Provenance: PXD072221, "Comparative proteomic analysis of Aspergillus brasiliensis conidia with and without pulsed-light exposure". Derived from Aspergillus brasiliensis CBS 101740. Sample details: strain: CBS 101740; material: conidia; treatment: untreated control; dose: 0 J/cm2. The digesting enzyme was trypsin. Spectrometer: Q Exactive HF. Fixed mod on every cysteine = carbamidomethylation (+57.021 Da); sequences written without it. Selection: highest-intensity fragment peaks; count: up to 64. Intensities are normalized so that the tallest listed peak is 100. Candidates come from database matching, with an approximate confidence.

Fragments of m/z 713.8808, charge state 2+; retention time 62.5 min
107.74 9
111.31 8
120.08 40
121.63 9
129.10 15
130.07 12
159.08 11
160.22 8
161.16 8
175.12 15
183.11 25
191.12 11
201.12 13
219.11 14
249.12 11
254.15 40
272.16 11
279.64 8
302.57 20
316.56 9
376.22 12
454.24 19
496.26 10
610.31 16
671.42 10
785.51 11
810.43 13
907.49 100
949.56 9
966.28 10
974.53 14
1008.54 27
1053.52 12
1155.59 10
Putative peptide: LSAFTPSLSFTQK (99%)
Elemental formula: C66H103N15O20; Theoretical neutral mass: 1425.7504 Da; Intensity explained: 70%; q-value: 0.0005; From protein: Non-repetitive nucleoporin (ASPBRDRAFT_29283, A0A1L9UL06); Taxon: Aspergillus brasiliensis; Order not shown by the fragments: L1-S2, S7-L8, S9-F10, T11-K13
Assignments:
376.22 y3
610.31 y5
810.43 y7
907.49 y8
454.24 y8 2+
1008.54 y9
1155.59 y10
201.12 b2
272.16 b3
129.10 y1-H2O
496.26 y9-NH3 2+
183.11 b2-H2O
254.15 b3-H2O
159.08 internal-SA
191.12 internal-AF-CO
219.11 internal-AF
249.12 internal-FT
120.08 immonium F